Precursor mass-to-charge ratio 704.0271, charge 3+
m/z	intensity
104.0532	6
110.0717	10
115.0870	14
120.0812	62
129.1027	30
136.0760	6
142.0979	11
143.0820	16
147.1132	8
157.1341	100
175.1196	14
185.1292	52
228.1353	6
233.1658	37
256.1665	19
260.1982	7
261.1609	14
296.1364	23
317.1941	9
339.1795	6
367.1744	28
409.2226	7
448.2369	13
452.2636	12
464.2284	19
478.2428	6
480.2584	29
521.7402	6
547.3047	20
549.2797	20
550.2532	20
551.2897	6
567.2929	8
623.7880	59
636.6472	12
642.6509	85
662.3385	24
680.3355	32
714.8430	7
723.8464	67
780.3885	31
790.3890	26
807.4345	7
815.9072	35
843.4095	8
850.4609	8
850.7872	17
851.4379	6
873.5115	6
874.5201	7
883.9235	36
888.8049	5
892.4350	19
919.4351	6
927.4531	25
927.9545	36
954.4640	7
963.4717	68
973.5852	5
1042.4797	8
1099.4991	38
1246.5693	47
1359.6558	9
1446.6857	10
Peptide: AIAAH(ox)ALSIFGDHQDVMAAR
Estimated probability: 0.90
Other possibilities: none close
Mods: oxidation on H5; Elemental formula: C91H144N28O28S; Calculated mass: 2109.0426 Da; Intensity explained: 86%; Bonds covered: 17 of 19; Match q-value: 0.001; Protein: Pyruvate:ferredoxin oxidoreductase (poR, Q726T1); Protein positions: 115-134; Taxon: Nitratidesulfovibrio vulgaris; Neutral mass: 2109.059 Da; Residues whose order the peaks leave open: A1-I2
Assignments:
104.0532	6	imm M
110.0717	10	imm H
115.0870	14	internal-AA-CO
120.0812	62	imm F
129.1027	30	?
136.0760	6	?
142.0979	11	?
143.0820	16	internal-AA
147.1132	8	?
157.1341	100	a2
175.1196	14	y1
185.1292	52	b2
228.1353	6	?
233.1658	37	internal-IF-CO
256.1665	19	b3
260.1982	7	?
261.1609	14	internal-IF
296.1364	23	internal-AAH(ox)
317.1941	9	y3
339.1795	6	?
367.1744	28	internal-AAH(ox)A
409.2226	7	internal-IAAH(ox)
448.2369	13	y4
452.2636	12	a5
464.2284	19	y8^2+
478.2428	6	?
480.2584	29	b5
521.7402	6	y9^2+
547.3047	20	y5
549.2797	20	?
550.2532	20	y10^2+
551.2897	6	?
567.2929	8	?
623.7880	59	y11^2+
636.6472	12	?
642.6509	85	y18^3+
662.3385	24	y6
680.3355	32	y12^2+
714.8430	7	y13-H2O^2+
723.8464	67	y13^2+
780.3885	31	y14^2+
790.3890	26	y7
807.4345	7	?
815.9072	35	y15^2+
843.4095	8	?
850.4609	8	?
850.7872	17	?
851.4379	6	?
873.5115	6	?
874.5201	7	?
883.9235	36	y16-NH3^2+
888.8049	5	?
892.4350	19	y16^2+
919.4351	6	y17-NH3^2+
927.4531	25	y8
927.9545	36	y17^2+
954.4640	7	y18-H2O^2+
963.4717	68	y18^2+
973.5852	5	?
1042.4797	8	y9
1099.4991	38	y10
1246.5693	47	y11
1359.6558	9	y12
1446.6857	10	y13

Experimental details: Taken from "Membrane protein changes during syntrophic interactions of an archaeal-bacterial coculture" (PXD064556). The study covers Nitratidesulfovibrio vulgaris str. Hildenborough and Methanococcus maripaludis S2. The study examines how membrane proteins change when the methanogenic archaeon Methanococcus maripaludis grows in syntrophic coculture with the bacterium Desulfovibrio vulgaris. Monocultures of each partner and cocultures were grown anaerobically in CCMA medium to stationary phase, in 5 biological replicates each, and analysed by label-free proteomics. Proteolytic enzyme: trypsin. The measurements used Orbitrap Exploris 480 as the mass spectrometer and HCD for fragmentation.